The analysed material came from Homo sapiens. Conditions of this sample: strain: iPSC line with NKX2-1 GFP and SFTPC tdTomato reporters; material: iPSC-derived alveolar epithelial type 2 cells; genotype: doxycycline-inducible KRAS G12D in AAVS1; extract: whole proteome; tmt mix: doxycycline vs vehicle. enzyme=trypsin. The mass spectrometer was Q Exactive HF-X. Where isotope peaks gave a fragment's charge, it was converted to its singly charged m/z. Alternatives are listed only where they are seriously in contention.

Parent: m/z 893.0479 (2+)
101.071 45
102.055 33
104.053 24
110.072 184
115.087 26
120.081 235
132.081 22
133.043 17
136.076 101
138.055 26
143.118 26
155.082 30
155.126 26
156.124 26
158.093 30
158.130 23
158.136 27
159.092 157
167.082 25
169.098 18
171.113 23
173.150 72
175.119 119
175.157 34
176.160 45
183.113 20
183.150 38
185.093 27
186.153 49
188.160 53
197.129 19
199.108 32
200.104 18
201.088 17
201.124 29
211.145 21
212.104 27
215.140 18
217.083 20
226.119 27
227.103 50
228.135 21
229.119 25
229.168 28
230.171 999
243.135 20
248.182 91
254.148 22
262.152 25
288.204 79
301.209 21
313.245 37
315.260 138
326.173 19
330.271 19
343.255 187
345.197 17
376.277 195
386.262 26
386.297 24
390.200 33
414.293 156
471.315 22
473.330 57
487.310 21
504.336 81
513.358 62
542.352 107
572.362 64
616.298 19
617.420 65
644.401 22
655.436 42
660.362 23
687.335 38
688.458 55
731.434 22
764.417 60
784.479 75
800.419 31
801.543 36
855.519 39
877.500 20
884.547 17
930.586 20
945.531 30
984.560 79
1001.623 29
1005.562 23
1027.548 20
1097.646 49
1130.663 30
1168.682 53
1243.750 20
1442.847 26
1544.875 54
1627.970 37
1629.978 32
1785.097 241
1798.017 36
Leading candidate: [+229.1629]-IAQLEAELALQK[+229.1629] (almost certain)
Mods: a TMT 6/10/11-plex tag on the N-terminus and a TMT 6/10/11-plex tag on K12 | Cleavages seen: 11 of 11 | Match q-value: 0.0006 | Precursor neutral mass: 1784.081 Da | Order taken from the database: none
Interpreted peaks:
y(1)+ 376.277
y(2)+ 504.336
y(3)+ 617.420
y(4)+ 688.458
y(5)+ 801.543
y(6)+ 930.586
y(7)+ 1001.623
y(8)+ 1130.663
y(9)+ 1243.750
y(11)+ 1442.847
b(1)+ 343.255
b(2)+ 414.293
b(3)+ 542.352
b(4)+ 655.436
b(5)+ 784.479
b(6)+ 855.519
b(7)+ 984.560
b(8)+ 1097.646
b(9)+ 1168.682
y(2)-NH3+ 487.310
a(1)+ 315.260
a(2)+ 386.297
precursor+ 1785.097
immonium Q 101.071
immonium E 102.055
tag ion 230.171